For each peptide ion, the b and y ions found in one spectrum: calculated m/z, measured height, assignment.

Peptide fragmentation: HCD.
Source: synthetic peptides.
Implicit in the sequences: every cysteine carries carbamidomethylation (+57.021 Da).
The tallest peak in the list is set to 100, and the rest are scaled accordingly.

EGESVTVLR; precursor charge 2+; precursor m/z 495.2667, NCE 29
175.119 | 10.9 <y1>
187.071 | 7.2 <b2>
244.663 | 0.6 <y4++>
288.203 | 16.2 <y2>
294.197 | 0.7 <y5++>
316.114 | 2.7 <b3>
337.713 | 0.4 <y6++>
387.271 | 16.1 <y3>
403.146 | 0.8 <b4>
488.319 | 100.0 <y4>
502.214 | 0.1 <b5>
587.388 | 22.3 <y5>
674.420 | 36.0 <y6>
803.462 | 6.4 <y7>
860.484 | 5.3 <y8>

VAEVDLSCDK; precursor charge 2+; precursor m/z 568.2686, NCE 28
147.113 | 15.8 <y1>
171.113 | 84.2 <b2>
262.140 | 5.3 <y2>
300.155 | 58.9 <b3>
399.224 | 11.5 <b4>
422.170 | 11.4 <y3>
483.216 | 7.7 <y8++>
509.202 | 46.2 <y4>
514.251 | 8.2 <b5>
518.734 | 7.1 <y9++>
622.286 | 32.2 <y5>
627.335 | 11.6 <b6>
737.313 | 100.0 <y6>
836.382 | 73.3 <y7>
965.424 | 94.8 <y8>
1036.462 | 45.4 <y9>

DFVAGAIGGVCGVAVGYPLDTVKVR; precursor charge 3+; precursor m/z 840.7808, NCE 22
175.119 | 4.7 <y1>
263.103 | 39.5 <b2>
362.171 | 34.0 <b3>
433.208 | 20.3 <b4>
464.285 | 6.4 <y8++>
490.230 | 7.7 <b5>
561.267 | 35.0 <b6>
574.327 | 3.5 <y10++>
674.351 | 19.0 <b7>
731.372 | 8.3 <b8>
788.394 | 8.4 <b9>
817.440 | 13.1 <y15++>
866.974 | 5.4 <y16++>
895.485 | 32.9 <y17++>
923.996 | 100.0 <y18++>
980.538 | 49.8 <y19++>
1016.056 | 15.6 <y20++>
1044.567 | 79.6 <y21++>
1080.086 | 68.9 <y22++>
1129.620 | 7.9 <y23++>

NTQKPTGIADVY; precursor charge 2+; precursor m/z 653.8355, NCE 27
182.081 | 43.2 <y1>
216.098 | 30.2 <b2>
281.150 | 33.4 <y2>
344.156 | 11.7 <b3>
364.190 | 2.4 <b7++>
396.177 | 2.5 <y3>
420.732 | 15.2 <b8++>
456.251 | 12.0 <b9++>
467.214 | 3.2 <y4>
472.251 | 7.5 <b4>
482.261 | 4.6 <y9++>
513.764 | 77.1 <b10++>
546.290 | 2.3 <y10++>
563.299 | 4.3 <b11++>
596.814 | 0.4 <y11++>
637.319 | 0.7 <y6>
670.352 | 5.1 <b6>
727.373 | 17.2 <b7>
738.367 | 1.3 <y7>
835.420 | 5.9 <y8>
840.457 | 19.1 <b8>
911.495 | 12.4 <b9>
963.515 | 7.9 <y9>
1026.521 | 100.0 <b10>
1091.573 | 3.0 <y10>
1125.590 | 8.5 <b11>

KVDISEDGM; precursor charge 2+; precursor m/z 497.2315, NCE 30
150.058 | 100.0 <y1>
207.080 | 20.6 <y2>
228.171 | 6.4 <b2>
322.107 | 39.3 <y3>
343.198 | 15.8 <b3>
451.149 | 6.3 <y4>
456.282 | 28.3 <b4>
538.181 | 12.5 <y5>
543.314 | 8.3 <b5>
672.356 | 20.5 <b6>
787.383 | 15.0 <b7>
844.405 | 28.6 <b8>

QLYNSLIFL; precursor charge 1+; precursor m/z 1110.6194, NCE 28
242.150 | 53.4 <b2>
279.170 | 13.8 <y2>
392.254 | 3.6 <y3>
405.213 | 52.6 <b3>
505.338 | 1.8 <y4>
519.256 | 38.4 <b4>
606.288 | 57.1 <b5>
706.413 | 1.8 <y6>
719.372 | 100.0 <b6>
832.456 | 53.4 <b7>
869.477 | 2.4 <y7>
979.525 | 17.4 <b8>

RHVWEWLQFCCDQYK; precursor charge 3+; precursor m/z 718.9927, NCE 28
147.113 | 12.4 <y1>
290.161 | 7.0 <b4++>
294.167 | 4.0 <b2>
310.176 | 11.0 <y2>
354.682 | 18.7 <b5++>
393.236 | 29.7 <b3>
437.165 | 14.8 <y6++>
438.235 | 10.8 <y3>
447.722 | 67.1 <b6++>
504.264 | 34.5 <b7++>
510.699 | 13.1 <y7++>
553.262 | 12.3 <y4>
568.293 | 35.9 <b8++>
574.729 | 8.7 <y8++>
579.315 | 21.9 <b4>
641.828 | 8.5 <b9++>
708.358 | 94.8 <b5>
713.292 | 39.0 <y5>
721.843 | 4.2 <b10++>
724.310 | 3.7 <y10++>
873.323 | 68.6 <y6>
894.437 | 77.4 <b6>
923.401 | 5.2 <b13++>
1007.521 | 52.8 <b7>
1020.391 | 100.0 <y7>
1135.580 | 24.0 <b8>
1148.450 | 52.0 <y8>
1261.534 | 13.3 <y9>
1282.648 | 4.3 <b9>
1447.613 | 3.9 <y10>

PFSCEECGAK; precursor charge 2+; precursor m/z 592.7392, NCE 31
147.113 | 6.4 <y1>
245.128 | 27.9 <b2>
275.171 | 6.7 <y3>
332.160 | 8.5 <b3>
427.163 | 2.5 <y7++>
435.202 | 18.0 <y4>
470.679 | 1.3 <y8++>
492.191 | 1.8 <b4>
544.213 | 2.5 <y9++>
564.245 | 10.8 <y5>
621.234 | 2.1 <b5>
693.287 | 10.5 <y6>
750.276 | 1.9 <b6>
853.318 | 18.9 <y7>
910.307 | 0.8 <b7>
940.350 | 100.0 <y8>
967.328 | 1.0 <b8>
1038.366 | 0.9 <b9>
1087.418 | 43.4 <y9>

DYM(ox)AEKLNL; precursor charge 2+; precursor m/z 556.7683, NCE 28
132.102 | 33.5 <y1>
246.145 | 29.7 <y2>
279.098 | 42.0 <b2>
359.229 | 6.0 <y3>
377.657 | 1.4 <b6++>
417.723 | 42.8 <y7++>
426.133 | 66.8 <b3>
434.199 | 4.0 <b7++>
487.324 | 30.8 <y4>
491.221 | 6.3 <b8++>
497.170 | 15.7 <b4>
499.255 | 15.0 <y8++>
616.366 | 34.8 <y5>
626.213 | 22.0 <b5>
687.404 | 100.0 <y6>
754.308 | 6.5 <b6>
834.439 | 66.1 <y7>
867.392 | 28.7 <b7>
981.435 | 15.5 <b8>

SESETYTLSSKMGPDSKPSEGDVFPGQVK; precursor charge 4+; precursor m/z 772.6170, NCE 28
147.113 | 13.8 <y1>
216.134 | 10.4 <y4++>
217.082 | 100.0 <b2>
246.181 | 7.8 <y2>
304.114 | 11.0 <b3>
433.157 | 4.9 <b4>
528.314 | 41.8 <y5>
534.204 | 2.6 <b5>
630.317 | 38.5 <y12++>
668.335 | 7.5 <y19+++>
675.382 | 13.3 <y6>
694.364 | 6.2 <y13++>
697.346 | 4.0 <y20+++>
726.356 | 13.0 <y21+++>
737.880 | 25.9 <y14++>
774.451 | 7.9 <y7>
797.734 | 20.9 <y23+++>
843.920 | 7.8 <y16++>
852.088 | 17.1 <y24+++>
872.431 | 20.9 <y17++>
885.771 | 21.4 <y25+++>
928.785 | 10.2 <y26+++>
937.951 | 14.2 <y18++>
946.499 | 13.6 <y9>
957.795 | 41.6 <y27+++>
1001.999 | 6.1 <y19++>
1045.515 | 8.4 <y20++>
1075.542 | 6.1 <y10>
1089.031 | 14.7 <y21++>
1145.573 | 6.6 <y22++>
1162.574 | 6.5 <y11>
1196.097 | 8.1 <y23++>
1259.627 | 38.0 <y12>

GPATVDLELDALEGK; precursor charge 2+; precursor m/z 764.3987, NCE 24
147.113 | 2.6 <y1>
155.081 | 20.4 <b2>
204.134 | 18.2 <y2>
226.119 | 25.6 <b3>
327.166 | 28.5 <b4>
333.177 | 14.8 <y3>
426.235 | 22.4 <b5>
446.261 | 8.1 <y4>
517.298 | 11.7 <y5>
541.262 | 11.9 <b6>
601.319 | 0.6 <y11++>
632.325 | 19.1 <y6>
651.843 | 2.5 <y12++>
654.346 | 8.9 <b7>
687.362 | 1.0 <y13++>
735.888 | 8.0 <y14++>
745.409 | 23.9 <y7>
783.388 | 8.7 <b8>
874.452 | 39.1 <y8>
896.472 | 5.4 <b9>
987.536 | 28.2 <y9>
1011.499 | 6.1 <b10>
1082.536 | 4.3 <b11>
1102.563 | 100.0 <y10>
1195.620 | 3.9 <b12>
1201.631 | 47.4 <y11>
1302.679 | 30.3 <y12>
1324.663 | 5.6 <b13>
1373.716 | 13.5 <y13>

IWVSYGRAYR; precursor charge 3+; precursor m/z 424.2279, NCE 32
175.119 | 9.9 <y1>
283.164 | 0.2 <y4++>
300.171 | 6.0 <b2>
311.675 | 1.1 <y5++>
338.182 | 1.0 <y2>
393.206 | 3.8 <y6++>
409.219 | 2.8 <y3>
436.722 | 23.2 <y7++>
486.257 | 100.0 <y8++>
548.782 | 0.2 <b9++>
565.320 | 0.2 <y4>
579.296 | 63.4 <y9++>
622.342 | 0.7 <y5>
785.405 | 0.7 <y6>
872.437 | 2.6 <y7>
971.506 | 0.4 <y8>

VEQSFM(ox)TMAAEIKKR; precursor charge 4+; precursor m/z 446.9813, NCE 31
175.119 | 39.0 <y1>
216.158 | 1.9 <y3++>
229.118 | 36.9 <b2>
272.700 | 24.2 <y4++>
303.214 | 18.4 <y2>
337.221 | 6.4 <y5++>
357.177 | 14.6 <b3>
372.740 | 33.3 <y6++>
398.883 | 2.5 <y10+++>
408.259 | 100.0 <y7++>
431.309 | 30.7 <y3>
444.209 | 24.8 <b4>
447.905 | 5.3 <y11+++>
473.779 | 54.3 <y8++>
524.303 | 76.6 <y9++>
544.393 | 29.2 <y4>
591.277 | 13.8 <b5>
597.820 | 20.2 <y10++>
673.436 | 26.7 <y5>
714.871 | 3.5 <y12++>
744.473 | 35.6 <y6>
815.510 | 50.8 <y7>
946.550 | 7.9 <y8>
1047.598 | 3.0 <y9>